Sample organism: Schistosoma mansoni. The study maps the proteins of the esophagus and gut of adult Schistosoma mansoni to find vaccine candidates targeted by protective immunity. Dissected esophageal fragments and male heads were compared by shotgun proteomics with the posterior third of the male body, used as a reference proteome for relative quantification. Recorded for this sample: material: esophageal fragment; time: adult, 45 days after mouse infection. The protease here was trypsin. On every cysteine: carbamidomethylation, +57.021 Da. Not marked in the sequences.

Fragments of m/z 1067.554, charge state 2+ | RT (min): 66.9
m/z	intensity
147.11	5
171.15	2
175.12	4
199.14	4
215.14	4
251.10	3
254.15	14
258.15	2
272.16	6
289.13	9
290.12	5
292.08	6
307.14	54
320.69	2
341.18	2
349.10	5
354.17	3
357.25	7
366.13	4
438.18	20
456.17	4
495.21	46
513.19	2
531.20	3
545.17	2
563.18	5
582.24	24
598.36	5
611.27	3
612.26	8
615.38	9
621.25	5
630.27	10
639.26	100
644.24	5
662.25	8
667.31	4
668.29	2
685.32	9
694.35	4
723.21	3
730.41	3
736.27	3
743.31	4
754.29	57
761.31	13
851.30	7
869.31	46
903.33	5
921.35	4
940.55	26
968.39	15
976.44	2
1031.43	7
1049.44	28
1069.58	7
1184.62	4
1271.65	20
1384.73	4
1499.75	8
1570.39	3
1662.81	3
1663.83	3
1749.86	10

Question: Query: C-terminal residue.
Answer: Lysine (K)

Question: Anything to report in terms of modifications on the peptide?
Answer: Nope.

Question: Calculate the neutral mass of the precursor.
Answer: 2133.093 Da = 2 × (m/z − 1.00728).

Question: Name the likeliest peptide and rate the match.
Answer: ITGISYDLSDEPLDQNLLK
P(correct): 99%

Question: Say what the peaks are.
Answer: 147.11 = y_1 | 615.38 = y_5 | 730.41 = y_6 | 940.55 = y_8 | 1069.58 = y_9 | 1184.62 = y_10 | 1271.65 = y_11 | 1384.73 = y_12 | 1499.75 = y_13 | 1662.81 = y_14 | 1749.86 = y_15 | 215.14 = b_2 | 272.16 = b_3 | 598.36 = y_5-NH3 | 254.15 = b_3-H2O | 1663.83 = y_14+i

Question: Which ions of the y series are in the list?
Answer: y1, y5, y6, y8, y9, y10, y11, y12, y13, y14 and y15.

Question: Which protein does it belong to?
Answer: Diphosphomevalonate decarboxylase (A0A3Q0KT25), residues 340 to 358.